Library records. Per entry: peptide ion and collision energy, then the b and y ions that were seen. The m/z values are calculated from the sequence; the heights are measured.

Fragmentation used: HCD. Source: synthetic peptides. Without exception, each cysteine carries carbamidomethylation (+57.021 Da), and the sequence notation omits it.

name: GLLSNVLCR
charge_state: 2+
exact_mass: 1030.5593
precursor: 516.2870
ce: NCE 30
mz_values: [171.113,175.119,284.197,335.150,371.229,431.234,448.234,547.302,584.340,661.345,748.377,861.461]
intensity_values: [21,6,10,13,4,4,35,19,2,35,100,37]
label: ["b2","y1","b3","y2","b4","y7^2+","y3","y4","b6","y5","y6","y7"]

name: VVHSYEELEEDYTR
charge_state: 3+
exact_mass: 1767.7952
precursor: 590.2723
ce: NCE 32
mz_values: [175.119,276.167,336.203,358.174,422.695,423.235,439.230,479.237,554.257,586.298,683.299,715.341,812.342,844.384,925.426,957.468,1054.469,1086.510]
intensity_values: [18,24,17,5,8,12,47,1,59,9,100,32,83,89,13,20,2,7]
label: ["y1","y2","b3","b6^2+","b7^2+","b4","y3","b8^2+","y4","b5","y5","b6","y6","b7","y7","b8","y8","b9"]

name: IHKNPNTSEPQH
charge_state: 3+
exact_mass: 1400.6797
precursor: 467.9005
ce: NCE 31
mz_values: [156.077,191.098,251.150,284.135,352.696,379.245,381.188,403.219,455.207,493.288,510.231,511.257,559.783,576.276,597.263,623.812,644.805,698.310,704.384,812.353,909.406,1021.506,1023.449]
intensity_values: [100,4,41,7,5,6,79,5,6,15,8,8,5,29,31,5,32,21,5,3,15,12,7]
label: ["y1","y3^2+","b2","y2","b6^2+","b3","y3","b7^2+","y8^2+","b4","y4","b9^2+","b10^2+","y10^2+","y5","b11^2+","y11^2+","y6","b6","y7","y8","b9","y9"]

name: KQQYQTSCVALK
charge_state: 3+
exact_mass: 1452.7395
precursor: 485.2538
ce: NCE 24
mz_values: [147.113,257.161,260.197,274.645,295.670,331.234,338.674,339.186,385.219,389.198,389.710,430.302,535.271,548.283,590.333,597.782,654.324,676.341,677.365,777.389,778.413,864.421,906.471]
intensity_values: [17,5,9,4,3,20,15,12,33,10,10,20,3,41,51,1,1,18,71,5,100,2,3]
label: ["y1","b2","y2","b4^2+","y5^2+","y3","b5^2+","y6^2+","b3","b6^2+","y7^2+","y4","y9^2+","b4","y5","b10^2+","b11^2+","b5","y6","b6","y7","b7","y8"]

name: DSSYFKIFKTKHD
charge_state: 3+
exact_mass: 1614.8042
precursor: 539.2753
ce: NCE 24
mz_values: [134.045,203.066,271.104,290.098,314.674,388.208,399.199,444.751,500.246,508.798,582.332,600.230,628.341,663.864,673.361,707.380,741.891,750.896,775.410,841.409,888.494,988.477]
intensity_values: [8,26,18,3,2,6,1,3,9,6,28,2,7,40,17,100,10,9,5,4,3,2]
label: ["y1","b2","y2","b3","y5^2+","y6^2+","y3","y7^2+","y4","y8^2+","y9^2+","b5","y5","y10^2+","b11^2+","y11^2+","b12^2+","y12^2+","y6","b7","y7","b8"]

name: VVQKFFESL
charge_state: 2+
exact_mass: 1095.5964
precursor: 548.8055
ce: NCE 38
mz_values: [132.102,199.144,219.134,327.203,348.177,455.298,495.245,602.366,642.313,770.408,878.477,898.467,965.509,997.535]
intensity_values: [100,56,97,25,4,5,6,21,4,22,3,10,1,3]
label: ["y1","b2","y2","b3","y3","b4","y4","b5","y5","y6","b7","y7","b8","y8"]